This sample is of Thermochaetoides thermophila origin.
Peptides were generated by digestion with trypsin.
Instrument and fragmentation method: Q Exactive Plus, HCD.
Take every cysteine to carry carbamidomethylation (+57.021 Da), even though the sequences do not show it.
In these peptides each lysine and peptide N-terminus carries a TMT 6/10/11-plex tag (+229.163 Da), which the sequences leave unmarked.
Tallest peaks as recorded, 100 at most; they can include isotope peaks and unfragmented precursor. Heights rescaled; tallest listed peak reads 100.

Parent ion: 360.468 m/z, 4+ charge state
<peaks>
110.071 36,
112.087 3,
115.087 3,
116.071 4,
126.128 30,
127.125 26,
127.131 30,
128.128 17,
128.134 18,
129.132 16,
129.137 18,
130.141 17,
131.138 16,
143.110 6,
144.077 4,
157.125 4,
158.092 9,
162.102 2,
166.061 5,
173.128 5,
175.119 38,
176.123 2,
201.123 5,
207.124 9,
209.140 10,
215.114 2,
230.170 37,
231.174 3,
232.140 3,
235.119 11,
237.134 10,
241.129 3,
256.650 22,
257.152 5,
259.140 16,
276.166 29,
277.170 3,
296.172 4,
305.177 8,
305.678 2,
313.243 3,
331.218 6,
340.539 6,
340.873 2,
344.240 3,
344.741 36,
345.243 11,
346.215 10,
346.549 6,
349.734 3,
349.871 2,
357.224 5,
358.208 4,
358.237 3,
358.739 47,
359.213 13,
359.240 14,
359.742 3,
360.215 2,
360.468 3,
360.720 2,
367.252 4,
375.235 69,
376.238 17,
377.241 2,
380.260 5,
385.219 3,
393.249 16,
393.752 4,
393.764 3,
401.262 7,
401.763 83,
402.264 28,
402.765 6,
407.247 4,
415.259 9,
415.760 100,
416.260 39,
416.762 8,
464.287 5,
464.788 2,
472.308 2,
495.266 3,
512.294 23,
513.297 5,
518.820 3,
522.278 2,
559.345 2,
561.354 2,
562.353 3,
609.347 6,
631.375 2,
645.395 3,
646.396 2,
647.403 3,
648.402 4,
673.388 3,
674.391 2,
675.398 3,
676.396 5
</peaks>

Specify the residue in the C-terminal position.
R = arginine.

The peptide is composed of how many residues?
Its length is 8 residues.

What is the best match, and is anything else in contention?
1. EKNPHVTR - 0.99

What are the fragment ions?
175.12 [y1 +R] | 276.17 [y2 +T] | 375.24 [y3 +V] | 512.29 [y4 +H] | 256.65 [y4(2+)] | 609.35 [y5 +P] | 305.18 [y5(2+)] | 358.74 [b2(2+) +EK] | 415.76 [b3(2+) +N] | 464.29 [b4(2+) +P] | 158.09 [y1-NH3] | 259.14 [y2-NH3] | 357.22 [y3-H2O] | 358.21 [y3-NH3] | 495.27 [y4-NH3] | 296.17 [y5-H2O(2+)] | 349.73 [b2-H2O(2+)] | 407.25 [b3-NH3(2+)] | 331.22 [a1] | 360.47 [p(4+)] | 173.13 [VT-CO internal] | 201.12 [VT internal] | 207.12 [PH-CO internal] | 209.14 [HV-CO internal] | 235.12 [PH internal] | 237.13 [HV internal] | 472.31 [KN internal] | 110.07 [imm. H] | 112.09 [imm. R-NH3] | 230.17 [tag ion] | 126.13 [tag reporter] | 127.13 [tag reporter] | 127.13 [tag reporter] | 128.13 [tag reporter] | 128.13 [tag reporter] | 129.13 [tag reporter] | 129.14 [tag reporter] | 130.14 [tag reporter] | 131.14 [tag reporter] | 176.12 [y1 M+1] | 231.17 [tag ion M+1] | 257.15 [y4(2+) M+1] | 277.17 [y2 M+1] | 305.68 [y5(2+) M+1] | 359.24 [b2(2+) M+1] | 359.74 [b2(2+) M+2] | 360.72 [p(4+) M+1] | 376.24 [y3 M+1] | 377.24 [y3 M+2] | 416.26 [b3(2+) M+1] | 416.76 [b3(2+) M+2] | 464.79 [b4(2+) M+1] | 513.30 [y4 M+1]

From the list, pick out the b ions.
b2, b3 and b4.

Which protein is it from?
Elongation factor 1-gamma-like protein (CTHT_0067860, G0SGX0, Chaetomium thermophilum), residues 180 to 187.

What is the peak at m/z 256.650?
The ion y4(2+) gives the peak at m/z 256.650; it corresponds to the last 4 residues (HVTR), charge 2+.